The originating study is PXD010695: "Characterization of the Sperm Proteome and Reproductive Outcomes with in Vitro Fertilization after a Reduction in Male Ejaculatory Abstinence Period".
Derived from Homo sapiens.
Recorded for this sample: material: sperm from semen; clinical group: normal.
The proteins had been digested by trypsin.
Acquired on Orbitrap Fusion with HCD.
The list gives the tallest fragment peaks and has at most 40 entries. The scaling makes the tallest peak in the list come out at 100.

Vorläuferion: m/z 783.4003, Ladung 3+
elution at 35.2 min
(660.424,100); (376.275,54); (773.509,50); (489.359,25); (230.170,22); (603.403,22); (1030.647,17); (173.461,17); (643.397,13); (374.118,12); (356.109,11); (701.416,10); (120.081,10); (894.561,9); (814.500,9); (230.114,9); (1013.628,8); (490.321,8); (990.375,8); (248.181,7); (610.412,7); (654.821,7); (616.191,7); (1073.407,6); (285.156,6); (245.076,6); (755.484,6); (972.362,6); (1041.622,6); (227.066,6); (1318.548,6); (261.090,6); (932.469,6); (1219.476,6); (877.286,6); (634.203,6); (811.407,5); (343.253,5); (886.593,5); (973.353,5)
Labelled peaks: 376.275 is y1 +K(tmt) | 489.359 is y2 +L | 603.403 is y3 +N | 660.424 is y4 +G | 773.509 is y5 +L | 886.593 is y6 +I | 1030.647 is y8 +GS | 245.076 is b2 +ED | 374.118 is b3 +E | 634.203 is b5 +ME | 877.286 is b7 +EN | 990.375 is b8 +L | 1219.476 is b10 +TQ | 1318.548 is b11 +V | 643.397 is y4-NH3 | 1013.628 is y8-NH3 | 227.066 is b2-H2O | 356.109 is b3-H2O | 616.191 is b5-H2O | 972.362 is b8-H2O | 973.353 is b8-NH3 | 1073.407 is b9-H2O | 230.114 is TQ internal | 261.090 is EM internal | 285.156 is QVG internal | 230.170 is intact tag
Proposed peptides:
- EDEMEENLTQVGSILGNLK(tmt) - 0.99
PTMs: a TMT 6/10/11-plex tag on K19 | Formula: C96[13C]4H167N24[15N]O37S | Calculated mass: 2347.1780 Da | Mass error: +0.5 ppm | Share of listed intensity explained: 79% | Backbone bonds with an ion: 13 of 18 | Precursor neutral mass: 2347.179 Da | Order taken from the database: E1-D2, M4-E5, E6-N7, T9-Q10, G12-S13